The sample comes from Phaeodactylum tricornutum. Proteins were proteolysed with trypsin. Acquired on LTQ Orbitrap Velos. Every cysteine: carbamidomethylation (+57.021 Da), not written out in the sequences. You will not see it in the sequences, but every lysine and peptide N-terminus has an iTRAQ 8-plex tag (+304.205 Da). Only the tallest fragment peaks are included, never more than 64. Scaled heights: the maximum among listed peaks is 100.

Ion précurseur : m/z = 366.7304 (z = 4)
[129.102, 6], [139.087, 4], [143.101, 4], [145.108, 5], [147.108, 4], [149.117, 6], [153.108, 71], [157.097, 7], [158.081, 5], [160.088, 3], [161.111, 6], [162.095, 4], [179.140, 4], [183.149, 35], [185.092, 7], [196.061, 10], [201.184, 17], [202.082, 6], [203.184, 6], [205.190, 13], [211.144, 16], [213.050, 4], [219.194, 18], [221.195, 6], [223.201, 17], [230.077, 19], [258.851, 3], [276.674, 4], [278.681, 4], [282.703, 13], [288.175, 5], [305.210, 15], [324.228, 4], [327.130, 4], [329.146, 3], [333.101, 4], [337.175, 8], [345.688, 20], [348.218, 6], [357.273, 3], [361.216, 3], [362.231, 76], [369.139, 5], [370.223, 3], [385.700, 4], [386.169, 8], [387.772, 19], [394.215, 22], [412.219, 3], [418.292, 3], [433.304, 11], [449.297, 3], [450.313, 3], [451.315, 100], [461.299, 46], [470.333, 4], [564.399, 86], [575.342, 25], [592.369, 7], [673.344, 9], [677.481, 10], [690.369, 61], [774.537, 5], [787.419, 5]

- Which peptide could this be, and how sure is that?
  GVNDPILK
Match probability: 99%

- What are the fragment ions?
  - 451.32: y1
- 564.40: y2
- 282.70: y2(2+)
- 677.48: y3
- 774.54: y4
- 387.77: y4(2+)
- 362.23: b1
- 461.30: b2
- 575.34: b3
- 690.37: b4
- 787.42: b5
- 673.34: b4-NH3
- 433.30: a2
- 183.15: int PI-CO
- 202.08: int ND-CO
- 211.14: int PI
- 230.08: int ND
- 324.23: int PIL
- 327.13: int NDP
- 329.15: int VND
- 305.21: whole tag

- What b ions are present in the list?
  b1, b2, b3, b4 and b5.